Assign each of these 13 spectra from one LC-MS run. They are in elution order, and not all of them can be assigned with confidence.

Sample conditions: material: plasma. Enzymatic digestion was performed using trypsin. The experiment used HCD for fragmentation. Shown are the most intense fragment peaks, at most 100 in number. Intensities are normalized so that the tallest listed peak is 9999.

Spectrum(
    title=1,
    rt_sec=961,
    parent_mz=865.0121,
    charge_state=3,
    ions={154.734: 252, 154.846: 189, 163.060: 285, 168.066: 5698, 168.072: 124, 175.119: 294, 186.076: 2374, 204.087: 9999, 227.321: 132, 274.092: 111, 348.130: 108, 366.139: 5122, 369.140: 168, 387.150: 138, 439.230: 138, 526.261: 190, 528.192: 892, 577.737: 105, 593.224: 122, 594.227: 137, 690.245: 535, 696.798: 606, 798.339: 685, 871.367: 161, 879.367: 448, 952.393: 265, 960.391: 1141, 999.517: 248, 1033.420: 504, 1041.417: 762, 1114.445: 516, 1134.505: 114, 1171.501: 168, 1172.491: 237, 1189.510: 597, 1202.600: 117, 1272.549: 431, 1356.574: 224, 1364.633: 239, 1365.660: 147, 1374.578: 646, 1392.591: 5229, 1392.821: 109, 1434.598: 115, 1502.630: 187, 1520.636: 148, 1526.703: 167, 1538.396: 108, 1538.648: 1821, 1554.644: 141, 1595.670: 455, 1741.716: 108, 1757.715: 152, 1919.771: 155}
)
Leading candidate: EEQYN[+1403.5073]STYR [probable, 90%]
Explained intensity: 84%
Cleavages seen: 4 of 8
Residues the ladder does not order: E1-Q3, Y4-N5, T7-Y8
Matched peaks:
175.119,y1
439.230,y3
526.261,y4
387.150,b3
369.140,b3-H2O
168.066,HexNAc-2H2O oxonium
186.076,HexNAc-H2O oxonium
204.087,HexNAc oxonium
366.139,HexHexNAc oxonium
528.192,Hex2HexNAc oxonium
696.798,Y1(2+)
798.339,Y2(2+)
871.367,Y2+Fuc(2+)
879.367,Y3(2+)
960.391,Y4(2+)
1041.417,Y5(2+)
1189.510,Y0
1392.591,Y1
1538.648,Y1+Fuc
1595.670,Y2
1741.716,Y2+Fuc
1757.715,Y3
1919.771,Y4

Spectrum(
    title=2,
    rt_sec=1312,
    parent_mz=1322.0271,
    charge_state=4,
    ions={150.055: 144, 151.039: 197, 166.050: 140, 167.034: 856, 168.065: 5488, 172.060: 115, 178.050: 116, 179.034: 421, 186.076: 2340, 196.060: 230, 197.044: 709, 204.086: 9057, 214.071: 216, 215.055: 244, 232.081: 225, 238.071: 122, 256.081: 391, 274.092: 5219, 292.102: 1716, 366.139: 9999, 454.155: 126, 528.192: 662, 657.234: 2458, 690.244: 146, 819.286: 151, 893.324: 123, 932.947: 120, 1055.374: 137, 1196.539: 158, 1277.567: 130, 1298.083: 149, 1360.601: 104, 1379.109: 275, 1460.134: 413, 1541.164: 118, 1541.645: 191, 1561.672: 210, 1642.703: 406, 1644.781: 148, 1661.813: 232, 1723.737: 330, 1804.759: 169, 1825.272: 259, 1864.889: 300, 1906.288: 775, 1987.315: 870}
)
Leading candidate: no peptide assigned

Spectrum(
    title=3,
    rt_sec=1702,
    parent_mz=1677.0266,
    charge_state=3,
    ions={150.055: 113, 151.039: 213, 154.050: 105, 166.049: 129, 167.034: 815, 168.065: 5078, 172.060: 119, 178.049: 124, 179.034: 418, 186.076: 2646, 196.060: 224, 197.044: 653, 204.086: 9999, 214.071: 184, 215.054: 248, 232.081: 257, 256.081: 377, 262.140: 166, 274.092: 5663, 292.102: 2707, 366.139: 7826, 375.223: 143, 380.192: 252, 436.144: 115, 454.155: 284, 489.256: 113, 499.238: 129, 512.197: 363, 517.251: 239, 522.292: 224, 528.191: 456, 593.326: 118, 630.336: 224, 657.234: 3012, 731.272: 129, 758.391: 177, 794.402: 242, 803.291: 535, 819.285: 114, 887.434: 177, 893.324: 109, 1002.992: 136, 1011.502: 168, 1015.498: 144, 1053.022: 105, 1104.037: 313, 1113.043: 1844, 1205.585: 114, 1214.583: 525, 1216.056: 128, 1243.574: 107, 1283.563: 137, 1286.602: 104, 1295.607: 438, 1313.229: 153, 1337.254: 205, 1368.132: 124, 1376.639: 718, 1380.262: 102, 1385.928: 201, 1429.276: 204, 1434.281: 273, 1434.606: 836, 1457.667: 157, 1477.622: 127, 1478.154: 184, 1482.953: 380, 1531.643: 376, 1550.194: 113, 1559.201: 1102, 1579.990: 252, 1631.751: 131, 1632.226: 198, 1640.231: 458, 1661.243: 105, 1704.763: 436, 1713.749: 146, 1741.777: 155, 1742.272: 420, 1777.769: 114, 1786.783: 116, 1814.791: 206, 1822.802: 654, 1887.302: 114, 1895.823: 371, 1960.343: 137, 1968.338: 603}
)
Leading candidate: ELHHLQEQN[+3007.0580]VSNAFLDK [probable, 90%]
Explained intensity: 74%
Cleavages seen: 11 of 16
Residues the ladder does not order: E1-H3, N9-V10, S11-N12, D16-K17
Matched peaks:
262.140,y2
375.223,y3
522.292,y4
593.326,y5
794.402,y7
380.192,b3
517.251,b4
630.336,b5
758.391,b6
887.434,b7
1015.498,b8
499.238,b4-H2O
489.256,a4
168.065,HexNAc-2H2O oxonium
186.076,HexNAc-H2O oxonium
204.086,HexNAc oxonium
274.092,NeuAc-H2O oxonium
292.102,NeuAc oxonium
366.139,HexHexNAc oxonium
512.197,HexHexNAcFuc oxonium
528.191,Hex2HexNAc oxonium
657.234,HexHexNAcNeuAc oxonium
1011.502,Y0(2+)
1113.043,Y1(2+)
1214.583,Y2(2+)
1295.607,Y3(2+)
1376.639,Y4(2+)
1457.667,Y5(2+)

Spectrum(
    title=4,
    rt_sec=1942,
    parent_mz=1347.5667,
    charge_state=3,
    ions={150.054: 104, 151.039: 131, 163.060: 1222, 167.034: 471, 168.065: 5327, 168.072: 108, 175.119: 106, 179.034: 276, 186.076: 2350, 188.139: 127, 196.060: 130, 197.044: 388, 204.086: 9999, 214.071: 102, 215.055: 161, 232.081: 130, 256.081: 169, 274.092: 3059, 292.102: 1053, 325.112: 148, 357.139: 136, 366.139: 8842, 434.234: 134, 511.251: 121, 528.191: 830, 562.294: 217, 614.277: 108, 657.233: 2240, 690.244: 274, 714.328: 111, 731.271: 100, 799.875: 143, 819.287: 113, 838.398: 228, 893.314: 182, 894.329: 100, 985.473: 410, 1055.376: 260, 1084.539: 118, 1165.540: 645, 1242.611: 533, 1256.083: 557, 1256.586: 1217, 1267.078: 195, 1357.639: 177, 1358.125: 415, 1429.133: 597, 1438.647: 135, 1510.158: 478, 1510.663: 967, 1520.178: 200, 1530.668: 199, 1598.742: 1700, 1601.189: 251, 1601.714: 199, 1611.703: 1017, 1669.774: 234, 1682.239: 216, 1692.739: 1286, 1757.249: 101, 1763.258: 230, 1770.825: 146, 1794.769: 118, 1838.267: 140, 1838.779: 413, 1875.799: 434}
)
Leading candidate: EN[+1913.6770]LTAPGSDSAVFFEQGTTR [probable, 90%]
Explained intensity: 77%
Cleavages seen: 11 of 19
Residues the ladder does not order: E1-L3, P6-S8, S10-A11, F14-E15, G17-T19
Matched peaks:
175.119,y1
434.234,y4
562.294,y5
838.398,y7
985.473,y8
1084.539,y9
1242.611,y11
1357.639,y12
1598.742,y15
799.875,y15(2+)
1669.774,y16
1770.825,y17
714.328,y13-NH3(2+)
511.251,b5-H2O
168.065,HexNAc-2H2O oxonium
186.076,HexNAc-H2O oxonium
204.086,HexNAc oxonium
274.092,NeuAc-H2O oxonium
292.102,NeuAc oxonium
366.139,HexHexNAc oxonium
528.191,Hex2HexNAc oxonium
657.233,HexHexNAcNeuAc oxonium
1165.540,Y1(2+)
1267.078,Y2(2+)
1429.133,Y4(2+)
1510.158,Y5(2+)
357.139,internal PGSD
1510.663,Y5(2+) M+1

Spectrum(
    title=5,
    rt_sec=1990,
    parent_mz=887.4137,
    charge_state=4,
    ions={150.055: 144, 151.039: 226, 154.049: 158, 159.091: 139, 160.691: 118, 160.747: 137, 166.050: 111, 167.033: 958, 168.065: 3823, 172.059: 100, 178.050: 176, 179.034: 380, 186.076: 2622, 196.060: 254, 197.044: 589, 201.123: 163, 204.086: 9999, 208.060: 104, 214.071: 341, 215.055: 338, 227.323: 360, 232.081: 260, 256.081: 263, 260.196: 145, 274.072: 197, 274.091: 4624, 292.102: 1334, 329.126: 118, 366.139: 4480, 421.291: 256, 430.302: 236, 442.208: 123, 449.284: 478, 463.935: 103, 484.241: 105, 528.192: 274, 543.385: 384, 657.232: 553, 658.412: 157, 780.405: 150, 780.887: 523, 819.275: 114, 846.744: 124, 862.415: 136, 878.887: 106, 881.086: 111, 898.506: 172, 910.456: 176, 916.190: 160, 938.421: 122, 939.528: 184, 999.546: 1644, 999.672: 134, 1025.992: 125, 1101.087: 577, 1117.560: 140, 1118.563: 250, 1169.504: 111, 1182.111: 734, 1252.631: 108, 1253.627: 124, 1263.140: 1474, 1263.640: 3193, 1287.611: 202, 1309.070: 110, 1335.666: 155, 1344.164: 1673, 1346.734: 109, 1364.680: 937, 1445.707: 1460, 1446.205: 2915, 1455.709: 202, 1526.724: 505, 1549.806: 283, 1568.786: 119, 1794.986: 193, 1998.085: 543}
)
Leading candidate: VVLHPN[+1751.6242]YSQVDIGLIK [probable, 90%]
Explained intensity: 71%
Cleavages seen: 5 of 15
Residues the ladder does not order: V1-H4, P5-V10, G13-L14, I15-K16
Matched peaks:
260.196,y2
430.302,y4
543.385,y5
658.412,y6
1346.734,y12
449.284,b4
1252.631,b11
421.291,a4
168.065,HexNAc-2H2O oxonium
186.076,HexNAc-H2O oxonium
204.086,HexNAc oxonium
274.091,NeuAc-H2O oxonium
292.102,NeuAc oxonium
366.139,HexHexNAc oxonium
528.192,Hex2HexNAc oxonium
657.232,HexHexNAcNeuAc oxonium
999.546,Y1(2+)
1101.087,Y2(2+)
1182.111,Y3(2+)
1263.140,Y4(2+)
1344.164,Y5(2+)
1998.085,Y1
1253.627,b11 M+1
1263.640,Y4(2+) M+1

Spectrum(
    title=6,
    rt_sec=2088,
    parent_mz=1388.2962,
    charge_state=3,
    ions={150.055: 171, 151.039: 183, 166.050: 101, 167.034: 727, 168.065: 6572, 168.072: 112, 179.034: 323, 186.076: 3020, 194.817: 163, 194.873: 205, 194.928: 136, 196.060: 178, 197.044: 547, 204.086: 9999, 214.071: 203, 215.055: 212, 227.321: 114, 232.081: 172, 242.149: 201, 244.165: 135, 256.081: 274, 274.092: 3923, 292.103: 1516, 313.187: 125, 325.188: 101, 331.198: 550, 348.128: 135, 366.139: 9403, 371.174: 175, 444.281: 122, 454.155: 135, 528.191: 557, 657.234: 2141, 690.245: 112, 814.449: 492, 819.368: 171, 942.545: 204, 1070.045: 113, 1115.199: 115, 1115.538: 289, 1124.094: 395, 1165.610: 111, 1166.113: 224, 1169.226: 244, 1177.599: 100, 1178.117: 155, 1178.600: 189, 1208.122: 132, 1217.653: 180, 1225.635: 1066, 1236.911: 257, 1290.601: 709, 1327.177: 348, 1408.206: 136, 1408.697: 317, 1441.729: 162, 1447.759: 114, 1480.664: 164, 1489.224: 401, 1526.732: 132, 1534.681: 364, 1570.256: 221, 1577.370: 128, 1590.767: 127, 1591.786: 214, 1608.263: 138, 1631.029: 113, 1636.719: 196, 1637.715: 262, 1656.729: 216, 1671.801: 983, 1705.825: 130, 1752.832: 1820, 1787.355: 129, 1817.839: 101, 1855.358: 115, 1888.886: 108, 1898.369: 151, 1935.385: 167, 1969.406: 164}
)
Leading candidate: LQAPLN[+1913.6770]YTEFQKPIC[+57.0215]LPSK picked at isotope +2 [probable, 90%]
Explained intensity: 76%
Cleavages seen: 8 of 18
Residues the ladder does not order: L1-Q2, P4-Y7, T8-F10, P13-C15, P17-K19
Matched peaks:
331.198,y3
444.281,y4
814.449,y7
942.545,y8
1447.759,y12
242.149,b2
313.187,b3
1177.599,b10
168.065,HexNAc-2H2O oxonium
186.076,HexNAc-H2O oxonium
204.086,HexNAc oxonium
274.092,NeuAc-H2O oxonium
292.103,NeuAc oxonium
366.139,HexHexNAc oxonium
528.191,Hex2HexNAc oxonium
657.234,HexHexNAcNeuAc oxonium
1124.094,Y0(2+)
1225.635,Y1(2+)
1327.177,Y2(2+)
1408.206,Y3(2+)
1489.224,Y4(2+)
1570.256,Y5(2+)
325.188,internal PLN
371.174,internal PIC[+57.0215]
1178.600,b10 M+1
1408.697,Y3(2+) M+1

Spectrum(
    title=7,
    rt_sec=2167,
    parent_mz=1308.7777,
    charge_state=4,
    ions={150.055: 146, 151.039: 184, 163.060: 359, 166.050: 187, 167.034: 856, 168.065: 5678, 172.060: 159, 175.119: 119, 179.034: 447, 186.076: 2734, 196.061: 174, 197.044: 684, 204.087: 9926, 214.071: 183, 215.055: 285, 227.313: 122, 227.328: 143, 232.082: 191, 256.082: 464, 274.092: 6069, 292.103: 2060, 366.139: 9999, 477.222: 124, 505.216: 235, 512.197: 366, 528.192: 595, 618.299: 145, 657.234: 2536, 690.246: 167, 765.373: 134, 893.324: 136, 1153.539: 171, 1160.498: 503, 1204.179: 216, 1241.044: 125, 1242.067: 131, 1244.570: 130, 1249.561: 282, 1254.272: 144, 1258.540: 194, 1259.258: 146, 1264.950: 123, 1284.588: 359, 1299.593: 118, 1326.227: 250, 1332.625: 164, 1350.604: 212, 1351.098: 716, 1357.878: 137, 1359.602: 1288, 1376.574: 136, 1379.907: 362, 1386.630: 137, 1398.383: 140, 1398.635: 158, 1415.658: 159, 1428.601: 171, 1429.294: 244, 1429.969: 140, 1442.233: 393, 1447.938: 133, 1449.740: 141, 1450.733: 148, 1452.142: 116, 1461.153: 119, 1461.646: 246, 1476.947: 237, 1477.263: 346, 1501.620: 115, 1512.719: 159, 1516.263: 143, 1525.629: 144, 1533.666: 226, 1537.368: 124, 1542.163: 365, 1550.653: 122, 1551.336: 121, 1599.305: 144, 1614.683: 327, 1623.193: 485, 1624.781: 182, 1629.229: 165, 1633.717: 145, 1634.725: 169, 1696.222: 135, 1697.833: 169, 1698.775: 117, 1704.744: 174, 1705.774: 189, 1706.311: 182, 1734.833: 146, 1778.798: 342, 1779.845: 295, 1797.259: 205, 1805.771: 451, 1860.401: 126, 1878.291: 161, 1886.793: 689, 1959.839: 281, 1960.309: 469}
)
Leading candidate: none found

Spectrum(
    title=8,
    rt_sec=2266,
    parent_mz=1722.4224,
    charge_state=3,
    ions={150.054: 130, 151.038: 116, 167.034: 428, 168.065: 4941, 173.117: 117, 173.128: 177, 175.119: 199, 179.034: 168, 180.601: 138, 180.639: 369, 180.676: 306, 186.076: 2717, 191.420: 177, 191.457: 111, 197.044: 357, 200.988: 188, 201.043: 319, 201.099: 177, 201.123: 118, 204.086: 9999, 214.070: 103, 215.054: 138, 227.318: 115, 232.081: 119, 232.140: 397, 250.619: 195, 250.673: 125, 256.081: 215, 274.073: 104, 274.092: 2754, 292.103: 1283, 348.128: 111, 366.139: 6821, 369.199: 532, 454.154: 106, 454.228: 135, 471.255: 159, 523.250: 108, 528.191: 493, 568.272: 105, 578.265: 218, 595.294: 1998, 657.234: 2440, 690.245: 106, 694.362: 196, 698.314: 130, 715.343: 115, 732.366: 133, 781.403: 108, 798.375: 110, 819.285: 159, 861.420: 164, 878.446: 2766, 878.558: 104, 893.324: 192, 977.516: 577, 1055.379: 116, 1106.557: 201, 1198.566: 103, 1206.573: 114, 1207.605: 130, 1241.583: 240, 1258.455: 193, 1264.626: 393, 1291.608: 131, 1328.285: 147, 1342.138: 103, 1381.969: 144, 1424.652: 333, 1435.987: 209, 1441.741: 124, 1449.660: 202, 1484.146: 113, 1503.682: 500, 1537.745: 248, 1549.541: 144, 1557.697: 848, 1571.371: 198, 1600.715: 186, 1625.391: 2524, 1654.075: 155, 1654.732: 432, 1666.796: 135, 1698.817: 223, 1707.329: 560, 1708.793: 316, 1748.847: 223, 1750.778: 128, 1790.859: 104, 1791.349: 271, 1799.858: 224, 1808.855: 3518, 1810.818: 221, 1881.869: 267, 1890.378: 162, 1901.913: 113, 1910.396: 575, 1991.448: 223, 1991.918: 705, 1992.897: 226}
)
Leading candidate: SLGNVNFTVSAEALESQELC[+57.0215]GTEVPSVPEHGR, glycosylated (about 1752 Da of glycan, composition uncertain) [probable, 90%]
Matched peaks:
175.119,y1
232.140,y2
369.199,y3
595.294,y5
694.362,y6
878.446,y8
977.516,y9
1106.557,y10
1207.605,y11
1264.626,y12
1424.652,y13
1537.745,y14
1666.796,y15
1881.869,y17
1241.583,y23(2+)
201.123,b2
471.255,b5
732.366,b7
578.265,y5-NH3
861.420,y8-NH3
1992.897,y18-H2O
454.228,b5-NH3
568.272,b6-NH3
715.343,b7-NH3
173.128,a2
168.065,HexNAc-2H2O oxonium
186.076,HexNAc-H2O oxonium
204.086,HexNAc oxonium
274.092,NeuAc-H2O oxonium
292.103,NeuAc oxonium
366.139,HexHexNAc oxonium
528.191,Hex2HexNAc oxonium
657.234,HexHexNAcNeuAc oxonium
1381.969,Y4(3+)
1435.987,Y5(3+)
1707.329,Y0(2+)
1808.855,Y1(2+)
1910.396,Y2(2+)

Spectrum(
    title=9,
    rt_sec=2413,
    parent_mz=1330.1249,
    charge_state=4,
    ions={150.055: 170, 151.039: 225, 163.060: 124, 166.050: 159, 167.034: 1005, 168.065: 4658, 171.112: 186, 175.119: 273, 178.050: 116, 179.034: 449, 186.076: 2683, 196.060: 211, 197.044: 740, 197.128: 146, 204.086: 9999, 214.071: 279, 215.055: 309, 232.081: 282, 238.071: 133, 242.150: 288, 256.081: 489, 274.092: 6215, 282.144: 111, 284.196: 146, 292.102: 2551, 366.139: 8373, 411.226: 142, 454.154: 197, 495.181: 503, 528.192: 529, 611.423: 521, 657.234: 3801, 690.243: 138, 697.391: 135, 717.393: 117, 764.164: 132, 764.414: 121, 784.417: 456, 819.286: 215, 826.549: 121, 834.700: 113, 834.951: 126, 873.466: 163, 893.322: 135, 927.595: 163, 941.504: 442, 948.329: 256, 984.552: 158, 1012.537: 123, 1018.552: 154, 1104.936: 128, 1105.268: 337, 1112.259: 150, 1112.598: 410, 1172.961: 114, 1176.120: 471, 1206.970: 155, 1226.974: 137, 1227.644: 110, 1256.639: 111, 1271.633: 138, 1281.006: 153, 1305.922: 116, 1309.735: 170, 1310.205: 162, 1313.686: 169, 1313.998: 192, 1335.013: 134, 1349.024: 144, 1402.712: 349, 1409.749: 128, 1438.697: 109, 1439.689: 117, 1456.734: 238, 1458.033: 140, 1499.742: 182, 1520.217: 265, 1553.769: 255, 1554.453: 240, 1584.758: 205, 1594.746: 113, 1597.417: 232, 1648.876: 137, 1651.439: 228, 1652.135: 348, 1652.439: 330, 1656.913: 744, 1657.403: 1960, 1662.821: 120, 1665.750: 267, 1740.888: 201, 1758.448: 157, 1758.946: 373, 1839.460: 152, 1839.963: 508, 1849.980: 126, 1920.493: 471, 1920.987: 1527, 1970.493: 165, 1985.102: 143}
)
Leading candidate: AVLQLNEEGVDTAGSTGVTLNLTSKPIILR plus an N-glycan near 2206 Da; its composition is open, taking the precursor as the M+2 isotope peak [probable, 90%]
Matched peaks:
175.119,y1
611.423,y5
826.549,y7
927.595,y8
171.112,b2
284.196,b3
168.065,HexNAc-2H2O oxonium
186.076,HexNAc-H2O oxonium
204.086,HexNAc oxonium
274.092,NeuAc-H2O oxonium
292.102,NeuAc oxonium
366.139,HexHexNAc oxonium
528.192,Hex2HexNAc oxonium
657.234,HexHexNAcNeuAc oxonium
1104.936,Y1(3+)
1758.448,Y2(2+)
1839.460,Y3(2+)
1920.493,Y4(2+)
242.150,internal LQ
1105.268,Y1(3+) M+1
1758.946,Y2(2+) M+1
1839.963,Y3(2+) M+1
1920.987,Y4(2+) M+1

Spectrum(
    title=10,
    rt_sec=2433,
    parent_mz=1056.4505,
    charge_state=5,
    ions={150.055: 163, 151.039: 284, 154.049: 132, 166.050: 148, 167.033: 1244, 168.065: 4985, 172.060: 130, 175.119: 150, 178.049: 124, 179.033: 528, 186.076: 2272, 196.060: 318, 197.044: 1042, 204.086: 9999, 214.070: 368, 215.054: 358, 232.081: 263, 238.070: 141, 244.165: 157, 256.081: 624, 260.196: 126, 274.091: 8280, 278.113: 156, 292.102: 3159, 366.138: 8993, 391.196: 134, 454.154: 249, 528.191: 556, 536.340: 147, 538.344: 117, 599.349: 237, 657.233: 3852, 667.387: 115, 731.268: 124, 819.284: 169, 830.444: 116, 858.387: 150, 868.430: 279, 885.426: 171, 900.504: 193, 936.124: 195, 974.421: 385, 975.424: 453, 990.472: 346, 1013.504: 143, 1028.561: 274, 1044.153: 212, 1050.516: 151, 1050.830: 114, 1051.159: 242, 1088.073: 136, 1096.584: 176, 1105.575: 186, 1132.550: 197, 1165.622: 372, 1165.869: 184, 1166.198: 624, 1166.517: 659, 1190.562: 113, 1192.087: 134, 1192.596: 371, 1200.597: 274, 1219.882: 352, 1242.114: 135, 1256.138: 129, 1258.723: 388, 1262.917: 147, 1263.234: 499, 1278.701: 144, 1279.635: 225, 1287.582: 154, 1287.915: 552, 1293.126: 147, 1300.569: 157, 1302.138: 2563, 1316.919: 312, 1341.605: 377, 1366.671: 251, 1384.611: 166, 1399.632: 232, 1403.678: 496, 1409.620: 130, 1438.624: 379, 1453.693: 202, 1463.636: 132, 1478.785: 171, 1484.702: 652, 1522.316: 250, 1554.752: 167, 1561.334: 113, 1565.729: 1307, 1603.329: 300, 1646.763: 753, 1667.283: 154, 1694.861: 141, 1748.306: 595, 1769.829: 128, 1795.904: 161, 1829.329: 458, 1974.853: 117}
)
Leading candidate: FNLTETSEAEIHQSFQHLLR with an N-glycan of about 2878 Da, composition not settled [probable, 90%]
Matched peaks:
175.119,y1
538.344,y4
900.504,y7
1028.561,y8
1165.622,y9
1278.701,y10
1478.785,y12
1694.861,y14
1795.904,y15
1013.504,y17(2+)
168.065,HexNAc-2H2O oxonium
186.076,HexNAc-H2O oxonium
204.086,HexNAc oxonium
274.091,NeuAc-H2O oxonium
292.102,NeuAc oxonium
366.138,HexHexNAc oxonium
528.191,Hex2HexNAc oxonium
657.233,HexHexNAcNeuAc oxonium
868.430,Y1(3+)
936.124,Y2(3+)
1044.153,Y4(3+)
1200.597,Y0(2+)
1302.138,Y1(2+)
1403.678,Y2(2+)
1484.702,Y3(2+)
1565.729,Y4(2+)
1646.763,Y5(2+)

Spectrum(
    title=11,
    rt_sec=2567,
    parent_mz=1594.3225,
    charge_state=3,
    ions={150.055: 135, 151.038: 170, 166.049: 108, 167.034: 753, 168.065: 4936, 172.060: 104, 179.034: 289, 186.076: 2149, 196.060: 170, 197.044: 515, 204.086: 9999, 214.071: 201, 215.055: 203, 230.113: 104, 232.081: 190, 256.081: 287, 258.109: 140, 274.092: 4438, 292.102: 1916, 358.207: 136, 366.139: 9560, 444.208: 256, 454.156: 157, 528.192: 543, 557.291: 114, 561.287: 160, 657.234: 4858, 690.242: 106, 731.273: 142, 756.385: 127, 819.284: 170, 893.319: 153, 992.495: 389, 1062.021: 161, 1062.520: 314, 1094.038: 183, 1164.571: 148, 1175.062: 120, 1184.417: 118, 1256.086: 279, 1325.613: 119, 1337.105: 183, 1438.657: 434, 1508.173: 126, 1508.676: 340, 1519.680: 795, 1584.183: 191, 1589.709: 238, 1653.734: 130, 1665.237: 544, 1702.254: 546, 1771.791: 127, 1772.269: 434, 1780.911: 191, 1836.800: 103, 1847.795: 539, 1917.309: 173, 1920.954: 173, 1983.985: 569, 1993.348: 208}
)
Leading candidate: SVQEIQATFFYFTPN[+2861.0001]K [probable, 90%]
Explained intensity: 78%
Cleavages seen: 4 of 15
Residues the ladder does not order: S1-E4, Q6-A7, T8-T13, P14-K16
Matched peaks:
358.207,y3
1164.571,y9
444.208,b4
557.291,b5
756.385,b7
168.065,HexNAc-2H2O oxonium
186.076,HexNAc-H2O oxonium
204.086,HexNAc oxonium
274.092,NeuAc-H2O oxonium
292.102,NeuAc oxonium
366.139,HexHexNAc oxonium
528.192,Hex2HexNAc oxonium
657.234,HexHexNAcNeuAc oxonium
1062.021,Y1(2+)
1325.613,Y4(2+)
230.113,internal QE-CO
258.109,internal QE
1062.520,Y1(2+) M+1

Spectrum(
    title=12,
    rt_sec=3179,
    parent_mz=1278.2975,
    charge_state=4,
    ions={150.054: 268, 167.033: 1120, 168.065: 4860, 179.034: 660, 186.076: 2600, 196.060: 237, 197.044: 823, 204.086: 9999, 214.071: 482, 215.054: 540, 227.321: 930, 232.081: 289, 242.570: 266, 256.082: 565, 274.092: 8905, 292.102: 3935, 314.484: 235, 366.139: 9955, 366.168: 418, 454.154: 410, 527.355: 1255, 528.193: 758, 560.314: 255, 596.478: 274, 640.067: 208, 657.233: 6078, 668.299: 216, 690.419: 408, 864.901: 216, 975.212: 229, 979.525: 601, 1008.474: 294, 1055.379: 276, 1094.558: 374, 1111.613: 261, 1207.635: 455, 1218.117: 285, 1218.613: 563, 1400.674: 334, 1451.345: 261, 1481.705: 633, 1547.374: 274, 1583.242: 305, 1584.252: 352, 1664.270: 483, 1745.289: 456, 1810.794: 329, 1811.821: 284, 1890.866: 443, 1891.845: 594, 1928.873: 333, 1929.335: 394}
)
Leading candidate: AFITNFSMIIDGMTYPGIIK with an N-glycan of about 2878 Da, composition not settled [probable, 90%]
Matched peaks:
527.355,y5
690.419,y6
979.525,y9
1094.558,y10
1207.635,y11
1008.474,b9-NH3
168.065,HexNAc-2H2O oxonium
186.076,HexNAc-H2O oxonium
204.086,HexNAc oxonium
274.092,NeuAc-H2O oxonium
292.102,NeuAc oxonium
366.139,HexHexNAc oxonium
528.193,Hex2HexNAc oxonium
657.233,HexHexNAcNeuAc oxonium
1218.117,Y1(2+)
1400.674,Y3(2+)
1481.705,Y4(2+)
1218.613,Y1(2+) M+1

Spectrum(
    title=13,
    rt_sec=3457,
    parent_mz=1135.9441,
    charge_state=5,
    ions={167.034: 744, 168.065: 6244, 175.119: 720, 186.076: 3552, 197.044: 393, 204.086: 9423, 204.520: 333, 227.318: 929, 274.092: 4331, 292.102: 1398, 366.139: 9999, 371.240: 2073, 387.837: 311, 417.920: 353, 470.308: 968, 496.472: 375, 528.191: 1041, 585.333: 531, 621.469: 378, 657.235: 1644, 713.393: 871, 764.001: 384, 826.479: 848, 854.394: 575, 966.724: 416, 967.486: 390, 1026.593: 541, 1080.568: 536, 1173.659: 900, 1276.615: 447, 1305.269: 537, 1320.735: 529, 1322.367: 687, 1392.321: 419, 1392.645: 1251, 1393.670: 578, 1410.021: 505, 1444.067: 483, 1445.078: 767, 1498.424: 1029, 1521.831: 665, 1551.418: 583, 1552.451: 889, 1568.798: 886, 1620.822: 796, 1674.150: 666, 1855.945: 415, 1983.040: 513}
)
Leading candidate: TEVSSNHVLIYLDKVSN[+1913.6770]QTLSLFFTVLQDVPVR [probable, 90%]
Explained intensity: 76%
Cleavages seen: 12 of 32
Residues the ladder does not order: T1-V8, Y11-L22, T25-V26, P31-V32
Matched peaks:
175.119,y1
371.240,y3
470.308,y4
585.333,y5
713.393,y6
826.479,y7
1026.593,y9
1173.659,y10
1320.735,y11
854.394,b8
967.486,b9
1080.568,b10
168.065,HexNAc-2H2O oxonium
186.076,HexNAc-H2O oxonium
204.086,HexNAc oxonium
274.092,NeuAc-H2O oxonium
292.102,NeuAc oxonium
366.139,HexHexNAc oxonium
528.191,Hex2HexNAc oxonium
657.235,HexHexNAcNeuAc oxonium
1322.367,Y1(3+)
1444.067,Y3(3+)
1983.040,Y1(2+)